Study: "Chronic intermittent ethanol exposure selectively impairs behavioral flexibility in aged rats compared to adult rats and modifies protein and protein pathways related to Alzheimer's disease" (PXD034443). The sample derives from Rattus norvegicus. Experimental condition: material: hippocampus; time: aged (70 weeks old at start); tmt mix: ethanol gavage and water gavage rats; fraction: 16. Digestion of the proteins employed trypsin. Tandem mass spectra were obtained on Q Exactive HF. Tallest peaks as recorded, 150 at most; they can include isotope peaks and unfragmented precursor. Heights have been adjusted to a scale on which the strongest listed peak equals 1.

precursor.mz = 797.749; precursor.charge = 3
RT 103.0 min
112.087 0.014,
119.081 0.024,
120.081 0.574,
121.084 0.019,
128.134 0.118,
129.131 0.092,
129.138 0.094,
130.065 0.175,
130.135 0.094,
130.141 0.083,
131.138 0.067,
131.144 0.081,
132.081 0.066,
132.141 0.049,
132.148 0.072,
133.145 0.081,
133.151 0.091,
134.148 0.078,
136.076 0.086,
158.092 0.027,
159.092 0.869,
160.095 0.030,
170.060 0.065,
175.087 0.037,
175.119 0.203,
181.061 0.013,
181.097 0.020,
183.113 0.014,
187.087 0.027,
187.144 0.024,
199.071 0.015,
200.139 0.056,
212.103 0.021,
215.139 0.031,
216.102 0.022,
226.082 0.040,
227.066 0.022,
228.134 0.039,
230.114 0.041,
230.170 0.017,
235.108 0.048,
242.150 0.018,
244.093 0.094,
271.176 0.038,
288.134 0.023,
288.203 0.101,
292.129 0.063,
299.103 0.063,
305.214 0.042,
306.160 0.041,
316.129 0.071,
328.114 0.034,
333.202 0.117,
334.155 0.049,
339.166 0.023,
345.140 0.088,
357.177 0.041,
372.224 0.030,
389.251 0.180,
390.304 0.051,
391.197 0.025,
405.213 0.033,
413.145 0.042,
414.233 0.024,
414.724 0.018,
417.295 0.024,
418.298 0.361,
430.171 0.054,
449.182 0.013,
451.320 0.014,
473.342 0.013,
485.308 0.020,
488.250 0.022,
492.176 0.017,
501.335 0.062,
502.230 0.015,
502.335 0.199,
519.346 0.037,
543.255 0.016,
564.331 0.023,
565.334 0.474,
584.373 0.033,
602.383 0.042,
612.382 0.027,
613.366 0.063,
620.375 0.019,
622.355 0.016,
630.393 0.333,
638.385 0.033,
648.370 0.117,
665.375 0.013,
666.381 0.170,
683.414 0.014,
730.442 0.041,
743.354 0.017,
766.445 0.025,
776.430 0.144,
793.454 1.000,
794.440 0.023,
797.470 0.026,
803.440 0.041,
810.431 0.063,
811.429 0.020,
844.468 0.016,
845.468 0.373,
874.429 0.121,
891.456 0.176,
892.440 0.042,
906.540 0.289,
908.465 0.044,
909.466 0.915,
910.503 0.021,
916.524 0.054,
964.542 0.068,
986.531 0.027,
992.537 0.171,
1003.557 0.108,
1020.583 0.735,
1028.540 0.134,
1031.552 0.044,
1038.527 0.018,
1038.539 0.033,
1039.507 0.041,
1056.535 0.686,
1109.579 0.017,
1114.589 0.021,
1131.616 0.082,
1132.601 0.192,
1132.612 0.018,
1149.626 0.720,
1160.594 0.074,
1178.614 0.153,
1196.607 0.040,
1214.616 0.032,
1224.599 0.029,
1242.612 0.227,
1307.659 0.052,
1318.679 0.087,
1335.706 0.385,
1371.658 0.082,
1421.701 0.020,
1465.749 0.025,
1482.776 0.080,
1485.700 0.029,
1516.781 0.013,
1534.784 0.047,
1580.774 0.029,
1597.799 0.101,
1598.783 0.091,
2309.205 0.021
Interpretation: (+304.21)-LM(+15.99)TQDFWENLYQLTLR
How sure: secure
Calculated monoisotopic mass: 2390.2265 Da; Explained intensity: 87%; Backbone bonds with an ion: 15 of 15; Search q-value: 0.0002; Observed mass: 2390.225 Da; Order taken from the database: none
Marked peaks: y1 175.119, y2 288.203, y3 389.251, y4 502.335, y5 630.393, y6 793.454, y7 906.540, y8 1020.583, y9 1149.626, y10 1335.706, y11 1482.776, y12 1597.799, b1 418.298, b2 565.334, b3 666.381, b4 794.440, b5 909.466, b6 1056.535, b7 1242.612, b8 1371.658, b9 1485.700, b10 1598.783, y1-NH3 158.092, y2-NH3 271.176, y3-NH3 372.224, y4-NH3 485.308, y5-H2O 612.382, y5-NH3 613.366, y8-NH3 1003.557, y9-H2O 1131.616, y9-NH3 1132.601, y10-NH3 1318.679, y11-NH3 1465.749, b2-CH4SO 501.335, b3-CH4SO 602.383, b3-H2O 648.370, b4-CH4SO 730.442, b4-H2O 776.430, b5-CH4SO 845.468, b5-H2O 891.456, b5-NH3 892.440, b6-CH4SO 992.537, b6-H2O 1038.527, b6-NH3 1039.507, b7-CH4SO 1178.614, b7-H2O 1224.599, b8-CH4SO 1307.659, b9-CH4SO 1421.701, b10-CH4SO 1534.784, b10-H2O 1580.774, a1 390.304, a3 638.385, a4 766.445, a6 1028.540, a7 1214.616, int LT-CO 187.144, int NL-CO 200.139, int TQ-H2O 212.103, int LT 215.139, int NL 228.134, int TQ 230.114, int QL 242.150, int QD 244.093, int WE-CO 288.134, int YQ 292.129, int FW-CO 306.160, int WE 316.129, int FW 334.155, int ENL-H2O 339.166, int TQD 345.140, int ENL 357.177, int NLY 391.197, int LYQ 405.213, int WEN 430.171, int DFW 449.182, int M(+15.99)TQD 492.176, int WENL 543.255, imm. R-NH3 112.087, imm. F 120.081, imm. Y 136.076, imm. W 159.092, tag ion 305.214, reporter 128.134, reporter 129.131, reporter 129.138, reporter 130.135, reporter 130.141, reporter 131.138, reporter 131.144, reporter 132.141, reporter 132.148, reporter 133.145, reporter 133.151, reporter 134.148, imm. F isotope 121.084, imm. W isotope 160.095, y9-H2O isotope 1132.612